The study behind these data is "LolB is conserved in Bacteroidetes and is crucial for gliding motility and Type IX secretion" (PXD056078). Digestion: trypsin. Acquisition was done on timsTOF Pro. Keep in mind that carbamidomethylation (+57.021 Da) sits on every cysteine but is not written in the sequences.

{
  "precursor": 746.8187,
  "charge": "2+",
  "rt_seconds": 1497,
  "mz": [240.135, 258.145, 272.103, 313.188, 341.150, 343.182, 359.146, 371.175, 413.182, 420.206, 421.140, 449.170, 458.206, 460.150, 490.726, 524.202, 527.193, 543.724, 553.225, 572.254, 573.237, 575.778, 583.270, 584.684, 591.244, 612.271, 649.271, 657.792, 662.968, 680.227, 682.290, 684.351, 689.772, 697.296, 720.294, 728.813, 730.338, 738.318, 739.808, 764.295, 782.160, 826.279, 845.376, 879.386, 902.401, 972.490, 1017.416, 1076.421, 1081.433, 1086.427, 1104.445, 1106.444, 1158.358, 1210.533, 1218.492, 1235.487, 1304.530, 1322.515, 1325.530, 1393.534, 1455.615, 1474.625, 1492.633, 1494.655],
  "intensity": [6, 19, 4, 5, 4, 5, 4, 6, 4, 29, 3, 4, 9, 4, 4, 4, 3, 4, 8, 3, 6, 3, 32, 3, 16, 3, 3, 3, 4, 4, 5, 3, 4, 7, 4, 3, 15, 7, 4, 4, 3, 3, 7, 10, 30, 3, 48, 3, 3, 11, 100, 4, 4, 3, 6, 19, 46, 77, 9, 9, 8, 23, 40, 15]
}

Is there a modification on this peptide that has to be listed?
Yes, record deamidation on N6.

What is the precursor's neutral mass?
1491.623 Da. Working: subtract the proton mass 1.00728 from the m/z, then multiply by 2.

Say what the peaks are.
240.14: b3-H2O, 258.15: b3, 371.18: b4-H2O, 420.21: y4, 421.14: internal-SMSN[+0.9840], 458.21: b5-H2O, 543.72: y10-H2O 2+, 573.24: b6-H2O, 583.27: y5, 591.24: b6, 730.34: y6, 845.38: y7, 902.40: y8, 1017.42: y9, 1086.43: y10-H2O, 1104.45: y10, 1235.49: y11, 1304.53: y12-H2O, 1322.52: y12, 1393.53: y13, 1492.63: p

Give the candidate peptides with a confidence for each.
VASMSN[+0.9840]GDFYGSEK
Assignment confidence: very high

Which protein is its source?
Isocitrate dehydrogenase [NADP] (BKM63_11980, A0A1J7BRF2), residues 174 to 187; the same sequence is also encoded elsewhere (other genes: 1).